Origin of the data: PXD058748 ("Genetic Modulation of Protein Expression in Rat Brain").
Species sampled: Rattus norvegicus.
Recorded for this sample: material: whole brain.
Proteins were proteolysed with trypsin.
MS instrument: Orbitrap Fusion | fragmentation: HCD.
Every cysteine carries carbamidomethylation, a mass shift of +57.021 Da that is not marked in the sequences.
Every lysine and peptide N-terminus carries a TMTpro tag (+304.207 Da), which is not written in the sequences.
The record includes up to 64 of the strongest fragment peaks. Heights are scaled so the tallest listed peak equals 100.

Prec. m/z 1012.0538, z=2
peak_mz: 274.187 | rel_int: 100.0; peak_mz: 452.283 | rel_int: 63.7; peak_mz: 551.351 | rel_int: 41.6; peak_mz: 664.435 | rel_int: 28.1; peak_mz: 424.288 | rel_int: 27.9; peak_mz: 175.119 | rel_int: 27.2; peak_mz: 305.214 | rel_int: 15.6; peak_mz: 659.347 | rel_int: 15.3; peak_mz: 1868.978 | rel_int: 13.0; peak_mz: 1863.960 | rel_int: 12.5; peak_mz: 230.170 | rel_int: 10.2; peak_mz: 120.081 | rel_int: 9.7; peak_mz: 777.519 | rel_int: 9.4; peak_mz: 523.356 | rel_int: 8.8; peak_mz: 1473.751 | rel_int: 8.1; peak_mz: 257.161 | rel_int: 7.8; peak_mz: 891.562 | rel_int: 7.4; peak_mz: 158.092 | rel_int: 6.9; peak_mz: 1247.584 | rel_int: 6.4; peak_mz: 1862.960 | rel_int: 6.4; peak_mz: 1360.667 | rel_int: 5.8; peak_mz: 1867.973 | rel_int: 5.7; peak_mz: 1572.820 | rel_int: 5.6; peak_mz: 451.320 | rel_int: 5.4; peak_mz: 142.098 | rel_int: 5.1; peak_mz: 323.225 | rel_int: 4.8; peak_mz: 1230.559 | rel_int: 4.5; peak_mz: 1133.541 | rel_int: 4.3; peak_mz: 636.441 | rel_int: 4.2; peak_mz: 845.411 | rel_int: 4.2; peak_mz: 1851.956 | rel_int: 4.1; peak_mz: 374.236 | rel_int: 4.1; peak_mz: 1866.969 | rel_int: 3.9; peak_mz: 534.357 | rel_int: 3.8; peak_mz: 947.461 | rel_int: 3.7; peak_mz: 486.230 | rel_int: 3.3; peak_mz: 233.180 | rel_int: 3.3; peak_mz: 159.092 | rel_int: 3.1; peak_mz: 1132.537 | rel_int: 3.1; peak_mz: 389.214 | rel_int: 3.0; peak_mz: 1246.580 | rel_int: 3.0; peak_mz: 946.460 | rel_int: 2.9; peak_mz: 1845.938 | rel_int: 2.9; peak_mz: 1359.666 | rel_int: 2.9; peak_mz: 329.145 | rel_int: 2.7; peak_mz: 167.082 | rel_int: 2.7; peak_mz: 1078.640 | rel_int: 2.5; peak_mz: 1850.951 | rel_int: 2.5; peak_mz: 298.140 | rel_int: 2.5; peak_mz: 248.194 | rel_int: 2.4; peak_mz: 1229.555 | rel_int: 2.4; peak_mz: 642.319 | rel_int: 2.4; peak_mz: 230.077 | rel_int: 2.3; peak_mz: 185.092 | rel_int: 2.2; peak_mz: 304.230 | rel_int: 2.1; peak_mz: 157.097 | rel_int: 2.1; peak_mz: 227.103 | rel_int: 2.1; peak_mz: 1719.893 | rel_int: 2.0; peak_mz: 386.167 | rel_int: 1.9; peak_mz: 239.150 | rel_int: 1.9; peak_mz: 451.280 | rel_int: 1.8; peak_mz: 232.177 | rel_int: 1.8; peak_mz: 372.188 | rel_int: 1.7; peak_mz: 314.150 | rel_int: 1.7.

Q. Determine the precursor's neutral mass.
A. 2022.093 Da, i.e. (m/z − 1.00728) × 2.

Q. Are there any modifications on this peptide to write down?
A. None.

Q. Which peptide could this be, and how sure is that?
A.
1. FVLINWTGEGVNDVR: secure, 99%

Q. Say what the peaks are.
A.
274.187,y(2)
452.283,b(1)
551.351,b(2)
664.435,b(3)
424.288,a(1)
175.119,y(1)
305.214,tag ion
659.347,y(6)
120.081,immonium F
777.519,b(4)
523.356,a(2)
257.161,y(2)-17
891.562,b(5)
158.092,y(1)-17
636.441,a(3)
845.411,y(8)
486.230,y(4)-17
159.092,immonium W
1132.537,y(10)
389.214,y(3)
1246.580,y(11)
946.460,y(9)
1359.666,y(12)
329.145,internal VND
1229.555,y(11)-17
642.319,y(6)-17
230.077,internal ND
157.097,internal GV
386.167,internal GVND
372.188,y(3)-17

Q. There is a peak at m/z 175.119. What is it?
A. The ion y(1) gives the peak at m/z 175.119; it corresponds to the last residue (R), charge 1+.

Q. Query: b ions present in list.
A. b1, b2, b3, b4 and b5.